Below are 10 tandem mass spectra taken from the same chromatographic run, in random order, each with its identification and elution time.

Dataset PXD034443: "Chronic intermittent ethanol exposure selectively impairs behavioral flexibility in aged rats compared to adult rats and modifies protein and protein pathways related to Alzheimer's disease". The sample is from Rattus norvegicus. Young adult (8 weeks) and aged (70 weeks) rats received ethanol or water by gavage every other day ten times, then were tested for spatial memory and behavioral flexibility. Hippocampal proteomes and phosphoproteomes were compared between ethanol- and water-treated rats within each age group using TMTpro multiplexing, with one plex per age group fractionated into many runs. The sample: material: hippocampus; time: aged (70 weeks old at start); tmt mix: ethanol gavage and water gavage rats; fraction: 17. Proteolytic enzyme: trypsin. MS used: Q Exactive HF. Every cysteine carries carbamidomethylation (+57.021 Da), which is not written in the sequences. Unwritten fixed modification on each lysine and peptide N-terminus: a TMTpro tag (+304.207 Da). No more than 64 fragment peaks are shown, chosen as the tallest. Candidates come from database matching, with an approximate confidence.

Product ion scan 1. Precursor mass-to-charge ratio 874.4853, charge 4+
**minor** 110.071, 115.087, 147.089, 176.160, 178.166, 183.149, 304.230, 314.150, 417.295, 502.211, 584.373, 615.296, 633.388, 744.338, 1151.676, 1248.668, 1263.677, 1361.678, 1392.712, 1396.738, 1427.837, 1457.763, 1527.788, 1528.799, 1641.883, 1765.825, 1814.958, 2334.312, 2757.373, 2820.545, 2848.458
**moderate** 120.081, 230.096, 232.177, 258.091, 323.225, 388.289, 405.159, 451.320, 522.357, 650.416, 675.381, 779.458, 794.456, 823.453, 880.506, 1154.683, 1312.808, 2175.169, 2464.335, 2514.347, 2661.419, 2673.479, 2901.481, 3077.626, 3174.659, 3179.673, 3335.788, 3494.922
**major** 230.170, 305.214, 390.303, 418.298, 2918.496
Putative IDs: {"IPCFPIESKEEEDKTEQAK": "confident"}
Fragment ions:
120.081	immonium F
230.096	internal PC-CO
258.091	internal PC
305.214	whole tag
390.303	a1
405.159	internal PCF
418.298	b1
451.320	y1
502.211	internal PCFP
522.357	y2
615.296	internal PCFPI
633.388	y3-NH3
650.416	y3
675.381	b3
744.338	internal PCFPIE
779.458	y4
880.506	y5
1248.668	b8
1312.808	y6
1427.837	y7
1814.958	y10
2334.312	y12
2673.479	y15
2820.545	y16
3077.626	y18
3494.922	prec
RT: 64.3 min

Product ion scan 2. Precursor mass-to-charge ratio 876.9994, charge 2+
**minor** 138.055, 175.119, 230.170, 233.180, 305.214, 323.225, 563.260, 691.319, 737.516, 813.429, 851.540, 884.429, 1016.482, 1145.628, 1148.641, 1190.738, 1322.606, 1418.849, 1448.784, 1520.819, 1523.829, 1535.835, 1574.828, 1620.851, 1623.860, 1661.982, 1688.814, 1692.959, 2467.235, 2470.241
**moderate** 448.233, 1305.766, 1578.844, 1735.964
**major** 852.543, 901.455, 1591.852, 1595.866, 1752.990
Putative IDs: {"KDPLQDICR": "confident"}
Fragment ions:
175.119	y1
305.214	whole tag
448.233	y3
563.260	y4
691.319	y5
737.516	b1
852.543	b2
884.429	y7-NH3
901.455	y7
1016.482	y8
1190.738	b5
1305.766	b6
1418.849	b7
1752.990	prec
RT: 48.4 min

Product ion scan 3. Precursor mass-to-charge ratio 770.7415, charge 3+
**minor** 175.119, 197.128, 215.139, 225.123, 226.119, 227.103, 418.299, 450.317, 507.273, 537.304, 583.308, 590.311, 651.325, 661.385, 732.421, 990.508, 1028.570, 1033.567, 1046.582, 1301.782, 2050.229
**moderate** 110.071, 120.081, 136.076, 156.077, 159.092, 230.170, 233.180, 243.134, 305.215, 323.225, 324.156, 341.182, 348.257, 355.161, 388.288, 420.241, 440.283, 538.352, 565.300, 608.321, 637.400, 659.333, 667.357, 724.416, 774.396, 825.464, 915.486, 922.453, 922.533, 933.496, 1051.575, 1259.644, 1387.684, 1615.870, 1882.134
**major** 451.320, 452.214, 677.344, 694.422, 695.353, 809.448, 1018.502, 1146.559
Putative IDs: {"DSTSPPEQLELDGWK": "confident"}
Fragment ions:
159.092	immonium W
215.139	internal LE-CO
225.123	internal LE-H2O
227.103	internal PE
243.134	internal LE
305.215	whole tag
324.156	internal PPE
355.161	internal PEQ
420.241	b1
451.320	y1
452.214	internal PPEQ
507.273	b2
565.300	internal PPEQL
590.311	b3-H2O
608.321	b3
637.400	y2
667.357	a4
677.344	b4-H2O
694.422	y3
695.353	b4
774.396	b5-H2O
809.448	y4
922.533	y5
990.508	a7
1018.502	b7
1033.567	y6-H2O
1051.575	y6
1146.559	b8
1259.644	b9
1615.870	y11
RT: 76.5 min

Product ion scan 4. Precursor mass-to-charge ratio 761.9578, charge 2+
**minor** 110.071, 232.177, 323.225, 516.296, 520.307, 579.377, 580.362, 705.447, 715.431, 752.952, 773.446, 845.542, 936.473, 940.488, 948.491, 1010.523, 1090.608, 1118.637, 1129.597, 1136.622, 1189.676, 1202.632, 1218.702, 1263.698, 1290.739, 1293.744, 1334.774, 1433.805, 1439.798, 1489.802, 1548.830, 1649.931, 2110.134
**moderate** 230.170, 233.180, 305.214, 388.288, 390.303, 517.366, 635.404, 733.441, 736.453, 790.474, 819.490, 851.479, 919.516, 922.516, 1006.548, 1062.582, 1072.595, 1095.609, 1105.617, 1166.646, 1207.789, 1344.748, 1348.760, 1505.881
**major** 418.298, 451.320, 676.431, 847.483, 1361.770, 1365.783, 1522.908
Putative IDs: {"IVSENPQK": "confident"}
Fragment ions:
305.214	whole tag
390.303	a1
418.298	b1
451.320	y1
517.366	b2
579.377	y2
676.431	y3
705.447	a4
715.431	b4-H2O
733.441	b4
752.952	prec-H2O^2
773.446	y4-NH3
790.474	y4
819.490	a5
847.483	b5
919.516	y5
1006.548	y6
1072.595	b7
1105.617	y7
1522.908	prec
Looks chimeric with: EKDDAPVADGVEK [z=3] - y2 580.362, y4 736.453, y5 851.479, y6 922.516, y8 1118.637, y9 1189.676
RT: 42.7 min

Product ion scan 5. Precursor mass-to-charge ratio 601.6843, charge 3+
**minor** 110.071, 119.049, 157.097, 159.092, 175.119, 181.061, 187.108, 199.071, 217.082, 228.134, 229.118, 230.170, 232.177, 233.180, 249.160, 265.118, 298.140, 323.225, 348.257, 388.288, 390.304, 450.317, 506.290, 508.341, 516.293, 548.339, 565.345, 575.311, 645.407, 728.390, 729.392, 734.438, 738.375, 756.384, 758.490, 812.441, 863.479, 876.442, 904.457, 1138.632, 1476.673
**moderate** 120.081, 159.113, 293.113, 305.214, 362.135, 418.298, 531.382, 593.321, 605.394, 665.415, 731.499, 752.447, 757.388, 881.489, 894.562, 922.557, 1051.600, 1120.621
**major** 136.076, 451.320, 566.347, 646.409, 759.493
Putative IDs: {"LLDLYESVDK": "confident"}
Fragment ions:
136.076	immonium Y
159.113	internal SV-CO
187.108	internal SV
199.071	internal ES-H2O
217.082	internal ES
229.118	internal LD
265.118	internal YE-CO
293.113	internal YE
305.214	whole tag
390.304	a1
418.298	b1
451.320	y1
531.382	b2
548.339	y2-H2O
566.347	y2
646.409	b3
665.415	y3
731.499	a4
734.438	y4-H2O
752.447	y4
759.493	b4
863.479	y5-H2O
881.489	y5
894.562	a5
922.557	b5
1051.600	b6
1120.621	b7-H2O
1138.632	b7
RT: 87.8 min

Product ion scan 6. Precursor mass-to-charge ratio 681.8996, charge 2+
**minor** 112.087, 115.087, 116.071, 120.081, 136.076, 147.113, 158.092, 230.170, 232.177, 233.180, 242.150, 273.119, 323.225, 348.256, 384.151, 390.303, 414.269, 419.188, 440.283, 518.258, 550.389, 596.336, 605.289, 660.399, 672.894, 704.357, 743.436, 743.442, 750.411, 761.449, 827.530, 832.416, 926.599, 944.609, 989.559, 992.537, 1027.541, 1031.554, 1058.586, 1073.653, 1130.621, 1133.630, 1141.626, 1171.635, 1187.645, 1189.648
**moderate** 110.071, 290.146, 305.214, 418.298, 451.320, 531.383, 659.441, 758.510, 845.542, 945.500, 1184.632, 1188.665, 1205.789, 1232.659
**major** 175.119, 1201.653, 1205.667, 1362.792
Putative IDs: {"LLQVSVEDR": "confident"}
Fragment ions:
112.087	immonium R-NH3
158.092	y1-NH3
175.119	y1
273.119	y2-NH3
290.146	y2
305.214	whole tag
390.303	a1
418.298	b1
419.188	y3
518.258	y4
531.383	b2
605.289	y5
659.441	b3
672.894	prec-H2O^2
704.357	y6
758.510	b4
827.530	b5-H2O
832.416	y7
845.542	b5
926.599	b6-H2O
944.609	b6
945.500	y8
1073.653	b7
1362.792	prec
RT: 62.6 min

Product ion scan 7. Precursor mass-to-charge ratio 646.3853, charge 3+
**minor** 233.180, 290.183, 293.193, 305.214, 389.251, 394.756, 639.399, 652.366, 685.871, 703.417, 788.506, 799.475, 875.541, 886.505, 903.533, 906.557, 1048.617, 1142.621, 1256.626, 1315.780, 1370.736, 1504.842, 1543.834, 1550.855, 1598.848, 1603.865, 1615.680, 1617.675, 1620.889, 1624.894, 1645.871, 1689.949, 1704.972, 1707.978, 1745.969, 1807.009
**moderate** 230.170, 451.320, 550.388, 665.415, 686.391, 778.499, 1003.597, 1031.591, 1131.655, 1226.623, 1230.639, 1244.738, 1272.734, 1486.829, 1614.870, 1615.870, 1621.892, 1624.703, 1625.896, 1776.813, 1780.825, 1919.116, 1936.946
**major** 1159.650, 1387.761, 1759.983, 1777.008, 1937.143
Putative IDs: {"RQNLSQQLDVK": "confident"}
Fragment ions:
305.214	whole tag
451.320	y1
550.388	y2
665.415	y3
685.871	b9-NH3^2
686.391	b3-NH3
703.417	b3
778.499	y4
799.475	b4-NH3
875.541	a5
886.505	b5-NH3
903.533	b5
906.557	y5
1003.597	a6
1031.591	b6
1131.655	a7
1142.621	b7-NH3
1159.650	b7
1244.738	a8
1272.734	b8
1370.736	b9-NH3
1387.761	b9
1486.829	b10
1937.143	prec
RT: 40.8 min

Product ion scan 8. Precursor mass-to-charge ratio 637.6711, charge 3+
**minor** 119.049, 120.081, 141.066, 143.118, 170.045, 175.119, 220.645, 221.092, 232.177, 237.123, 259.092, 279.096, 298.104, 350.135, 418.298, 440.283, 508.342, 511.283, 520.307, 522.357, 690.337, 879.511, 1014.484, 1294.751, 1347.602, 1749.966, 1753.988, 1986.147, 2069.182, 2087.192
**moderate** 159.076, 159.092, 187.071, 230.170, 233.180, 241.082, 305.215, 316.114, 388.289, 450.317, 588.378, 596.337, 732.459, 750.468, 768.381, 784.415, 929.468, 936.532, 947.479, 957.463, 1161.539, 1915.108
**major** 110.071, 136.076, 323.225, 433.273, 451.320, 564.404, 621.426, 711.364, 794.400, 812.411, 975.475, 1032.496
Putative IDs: {"QYDTYGEEGLK": "confident"}
Fragment ions:
136.076	immonium Y
159.076	internal GE-CO
187.071	internal GE
221.092	internal YG
241.082	internal EE-H2O
259.092	internal EE
279.096	internal YD
298.104	internal GEE-H2O
305.215	whole tag
316.114	internal GEE
350.135	internal YGE
433.273	b1
451.320	y1
564.404	y2
596.337	b2
621.426	y3
711.364	b3
732.459	y4-H2O
750.468	y4
784.415	a4
794.400	b4-H2O
812.411	b4
879.511	y5
936.532	y6
947.479	a5
957.463	b5-H2O
975.475	b5
1014.484	b6-H2O
1032.496	b6
1161.539	b7
1347.602	b9
RT: 52.4 min

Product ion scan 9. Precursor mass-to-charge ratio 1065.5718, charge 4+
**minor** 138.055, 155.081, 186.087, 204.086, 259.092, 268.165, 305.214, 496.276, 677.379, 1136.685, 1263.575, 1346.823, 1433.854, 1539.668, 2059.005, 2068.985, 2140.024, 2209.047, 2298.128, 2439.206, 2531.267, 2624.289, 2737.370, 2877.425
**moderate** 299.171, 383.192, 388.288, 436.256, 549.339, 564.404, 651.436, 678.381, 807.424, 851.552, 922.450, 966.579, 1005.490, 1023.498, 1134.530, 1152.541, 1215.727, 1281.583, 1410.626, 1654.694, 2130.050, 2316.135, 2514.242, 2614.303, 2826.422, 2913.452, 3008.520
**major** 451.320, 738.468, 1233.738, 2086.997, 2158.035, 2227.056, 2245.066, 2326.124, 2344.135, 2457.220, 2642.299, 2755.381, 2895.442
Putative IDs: {"MIEEDTEEEEDKASVLGQLASLPGLDLSSLK": "confident"}
Fragment ions:
155.081	internal PG
186.087	internal GQ
259.092	internal EE
268.165	internal LPG
299.171	internal LGQ
305.214	whole tag
383.192	internal PGLD
436.256	b1
451.320	y1
496.276	internal PGLDL
549.339	b2
564.404	y2
651.436	y3
677.379	internal EDK
678.381	b3
738.468	y4
807.424	b4
851.552	y5
922.450	b5
966.579	y6
1005.490	b6-H2O
1023.498	b6
1134.530	b7-H2O
1136.685	y8
1152.541	b7
1215.727	y9-H2O
1233.738	y9
1263.575	b8-H2O
1281.583	b8
1346.823	y10
1410.626	b9
1433.854	y11
1539.668	b10
1654.694	b11
2059.005	a12
2068.985	b12-H2O
2086.997	b12
2130.050	a13
2140.024	b13-H2O
2158.035	b13
2227.056	b14-H2O
2245.066	b14
2316.135	a15
2326.124	b15-H2O
2344.135	b15
2439.206	b16-H2O
2457.220	b16
2514.242	b17
2614.303	a18
2624.289	b18-H2O
2642.299	b18
2737.370	b19-H2O
2755.381	b19
2826.422	b20
2895.442	b21-H2O
2913.452	b21
3008.520	b22-H2O
RT: 102.0 min

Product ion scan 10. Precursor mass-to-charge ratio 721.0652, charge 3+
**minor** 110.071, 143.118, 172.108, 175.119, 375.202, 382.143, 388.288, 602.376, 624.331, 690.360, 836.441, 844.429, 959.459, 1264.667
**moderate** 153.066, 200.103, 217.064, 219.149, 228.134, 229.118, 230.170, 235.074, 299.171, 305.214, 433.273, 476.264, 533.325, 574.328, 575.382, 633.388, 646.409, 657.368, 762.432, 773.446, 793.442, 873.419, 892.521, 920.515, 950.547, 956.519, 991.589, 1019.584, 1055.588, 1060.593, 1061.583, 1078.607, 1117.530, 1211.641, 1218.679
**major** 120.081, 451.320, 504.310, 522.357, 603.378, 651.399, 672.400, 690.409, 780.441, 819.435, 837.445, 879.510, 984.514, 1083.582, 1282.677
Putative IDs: {"QAVSM[Oxidation]FVQAVEEAK": "confident"}
Fragment ions:
120.081	immonium F
172.108	internal QA-CO
200.103	internal QA
217.064	internal SM[Oxidation]-H2O
228.134	internal VQ
229.118	internal VE
235.074	internal SM[Oxidation]
299.171	internal VQA
305.214	whole tag
375.202	internal FVQ
382.143	internal SM[Oxidation]F
433.273	b1
451.320	y1
504.310	b2
522.357	y2
575.382	a3
603.378	b3
633.388	y3-H2O
651.399	y3
672.400	b4-H2O
690.409	b4
762.432	y4-H2O
773.446	b5-CH4SO
780.441	y4
819.435	b5-H2O
837.445	b5
879.510	y5
920.515	b6-CH4SO
950.547	y6
956.519	a6
984.514	b6
1019.584	b7-CH4SO
1055.588	a7
1060.593	y7-H2O
1061.583	y7-NH3
1078.607	y7
1083.582	b7
1211.641	b8
1218.679	b9-CH4SO
1264.667	b9-H2O
1282.677	b9
RT: 88.3 min